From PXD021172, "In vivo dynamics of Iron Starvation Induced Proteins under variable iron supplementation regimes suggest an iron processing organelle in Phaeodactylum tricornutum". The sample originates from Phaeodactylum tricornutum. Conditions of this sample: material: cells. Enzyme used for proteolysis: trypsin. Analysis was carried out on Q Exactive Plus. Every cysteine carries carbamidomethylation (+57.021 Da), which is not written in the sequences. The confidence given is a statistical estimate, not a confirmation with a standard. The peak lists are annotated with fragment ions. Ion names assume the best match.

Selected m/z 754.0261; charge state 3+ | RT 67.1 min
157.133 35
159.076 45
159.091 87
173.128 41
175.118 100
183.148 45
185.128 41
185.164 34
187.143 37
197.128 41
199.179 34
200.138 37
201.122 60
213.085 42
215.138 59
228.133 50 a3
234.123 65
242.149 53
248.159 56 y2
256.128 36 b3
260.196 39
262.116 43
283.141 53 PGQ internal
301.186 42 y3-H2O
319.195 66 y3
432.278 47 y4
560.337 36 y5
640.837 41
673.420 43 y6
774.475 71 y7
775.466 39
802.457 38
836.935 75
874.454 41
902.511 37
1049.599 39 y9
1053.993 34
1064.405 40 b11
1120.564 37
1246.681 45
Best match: GPTGCDPGQTAFFQTLQIATK with a sodium ion in place of a proton (+21.982 Da) (unlocalised) (tentative, 40%) / another sequence or form (tentative, 60%)